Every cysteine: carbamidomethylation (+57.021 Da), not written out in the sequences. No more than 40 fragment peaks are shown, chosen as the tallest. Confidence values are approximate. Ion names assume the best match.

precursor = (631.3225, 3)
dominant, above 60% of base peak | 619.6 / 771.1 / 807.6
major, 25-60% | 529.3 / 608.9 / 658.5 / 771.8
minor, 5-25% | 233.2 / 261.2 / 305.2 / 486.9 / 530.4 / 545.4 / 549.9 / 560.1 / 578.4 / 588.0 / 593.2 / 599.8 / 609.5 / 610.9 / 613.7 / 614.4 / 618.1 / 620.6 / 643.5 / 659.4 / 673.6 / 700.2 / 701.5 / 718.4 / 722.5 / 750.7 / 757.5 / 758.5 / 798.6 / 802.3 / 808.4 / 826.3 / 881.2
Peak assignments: 529.3 = y4, 658.5 = y5, 757.5 = y6, 588.0 = y11^2+, 261.2 = b2, 718.4 = b6, 618.1 = b12^2+, 643.5 = y12-H2O^2+, 807.6 = y15-H2O^2+, 802.3 = b7-NH3, 608.9 = b12-H2O^2+, 673.6 = b13-H2O^2+, 233.2 = a2, 530.4 = y4 M+1, 659.4 = y5 M+1, 758.5 = y6 M+1
Rank 1: LFNTLETAGTSVEPWAR
Assignment confidence: very likely
Chemical formula: C85H130N22O27 | Theoretical neutral mass: 1890.9476 Da | Precursor error: -1.0 ppm | Matched intensity: 45% | Cleavages seen: 5 of 16 | Source protein: Enoyl-CoA hydratase/isomerase domain-containing protein (Tb11.01.1910, Q383R4) | Protein positions: 1072-1088

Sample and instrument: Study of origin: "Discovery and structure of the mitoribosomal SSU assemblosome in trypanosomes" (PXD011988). Biological source: Trypanosoma brucei brucei TREU927. enzyme=trypsin. Acquisition instrument: LTQ Orbitrap Elite. Fragment tolerance: 0.5 m/z.